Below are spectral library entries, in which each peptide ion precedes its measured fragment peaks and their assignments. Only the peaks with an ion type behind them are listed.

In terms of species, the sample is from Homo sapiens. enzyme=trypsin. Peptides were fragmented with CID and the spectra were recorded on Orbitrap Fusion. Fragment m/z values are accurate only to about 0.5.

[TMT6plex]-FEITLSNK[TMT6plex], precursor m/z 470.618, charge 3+
(289.3; 35) (y3++)
(336.8; 12) (y4-H2O++)
(345.8; 33) (y4++)
(351.8; 10) (b4-H2O++)
(376.3; 35) (y1)
(408.3; 89) (b5-H2O++)
(417.4; 47) (b5++)
(451.8; 17) (b6-H2O++)
(460.9; 86) (b6++)
(464.7; 100) (parent-H2O+++)
(490.3; 52) (y2)
(491.2; 9) (y2 M+1)
(559.4; 4) (y3-H2O)
(560.4; 17) (y3-NH3)
(577.4; 54) (y3)
(578.4; 16) (y3 M+1)
(619.4; 10) (b3)
(702.4; 13) (b4-H2O)
(703.5; 6) (b4-H2O M+1)
(720.5; 27) (b4)
(721.5; 13) (b4 M+1)
(833.5; 22) (b5)
(834.5; 8) (b5 M+1)
Estimated probability: 99%

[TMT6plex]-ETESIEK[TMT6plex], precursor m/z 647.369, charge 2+
(331.2; 14) (a1)
(359.2; 38) (b1)
(376.3; 82) (y1)
(377.2; 14) (y1 M+1)
(460.3; 14) (b2)
(505.3; 45) (y2)
(506.4; 11) (y2 M+1)
(561.3; 13) (a3)
(589.3; 53) (b3)
(618.3; 22) (y3)
(638.2; 100) (parent-H2O++)
(676.4; 27) (b4)
(705.5; 45) (y4)
(706.4; 17) (y4 M+1)
(789.5; 22) (b5)
(834.4; 12) (y5)
(918.5; 49) (b6)
(919.5; 14) (b6 M+1)
(935.5; 70) (y6)
(936.6; 36) (y6 M+1)
Estimated probability: 99%